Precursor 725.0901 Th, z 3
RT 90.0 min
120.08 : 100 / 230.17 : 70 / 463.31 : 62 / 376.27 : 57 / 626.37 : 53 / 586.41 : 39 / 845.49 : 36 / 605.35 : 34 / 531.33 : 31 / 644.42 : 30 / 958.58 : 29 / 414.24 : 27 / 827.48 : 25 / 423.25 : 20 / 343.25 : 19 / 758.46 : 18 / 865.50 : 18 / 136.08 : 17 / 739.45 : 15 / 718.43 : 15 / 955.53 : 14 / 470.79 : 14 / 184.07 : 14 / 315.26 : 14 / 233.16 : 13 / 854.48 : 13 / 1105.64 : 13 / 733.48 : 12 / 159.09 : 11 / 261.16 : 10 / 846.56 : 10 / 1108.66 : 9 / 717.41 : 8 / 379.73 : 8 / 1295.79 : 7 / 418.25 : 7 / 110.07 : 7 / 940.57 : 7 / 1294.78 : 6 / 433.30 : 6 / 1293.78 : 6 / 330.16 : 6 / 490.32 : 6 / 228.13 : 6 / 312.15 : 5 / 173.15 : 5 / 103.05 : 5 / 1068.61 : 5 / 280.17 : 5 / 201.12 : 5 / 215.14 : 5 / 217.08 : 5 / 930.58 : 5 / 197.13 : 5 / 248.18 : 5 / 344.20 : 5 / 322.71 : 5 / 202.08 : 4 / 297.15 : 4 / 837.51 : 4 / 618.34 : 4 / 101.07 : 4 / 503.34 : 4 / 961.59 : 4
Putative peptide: [TMT6plex]-STLINSLFLTDLYSK[TMT6plex], 99%
Modifications: a TMT 6/10/11-plex tag on the N-terminus and a TMT 6/10/11-plex tag on K15
Calculated mass: 2172.2448 Da
Share of listed intensity explained: 67%
Bond coverage: 13 of 14
Assigned peaks: imm. F = 120.08, imm. Y = 136.08, int. NS-H2O = 184.07, int. TL-H2O = 197.13, int. SL = 201.12, int. NS = 202.08, int. TL = 215.14, int. TD = 217.08, int. IN = 228.13, tag ion = 230.17, int. LF-CO = 233.16, int. LF = 261.16, int. LTD-H2O = 312.15, int. LTD = 330.16, y1 = 376.27, b2 = 418.25, y2 = 463.31, a3 = 503.34, b3 = 531.33, y3 = 626.37, b4 = 644.42, y4 = 739.45, b5 = 758.46, b6-H2O = 827.48, b6 = 845.49, y5 = 854.48, a7 = 930.58, b7-H2O = 940.57, y6 = 955.53, b7 = 958.58, y7 = 1068.61, b8 = 1105.64
Likely also present: [TMT6plex]-IFDLFPLK[TMT6plex] (2+, m/z 725.96): b2 = 490.32, y3 = 586.41, b3 = 605.35, b4 = 718.43, y4 = 733.48, y5 = 846.56, b5 = 865.50, y6 = 961.59, y7 = 1108.66

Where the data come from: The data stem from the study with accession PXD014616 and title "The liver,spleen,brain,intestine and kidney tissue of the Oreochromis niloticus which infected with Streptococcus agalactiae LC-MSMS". Sample organism: Oreochromis niloticus niloticus. Sample details: fraction: 10. Protein cleavage by trypsin. Measured on Q Exactive (HCD).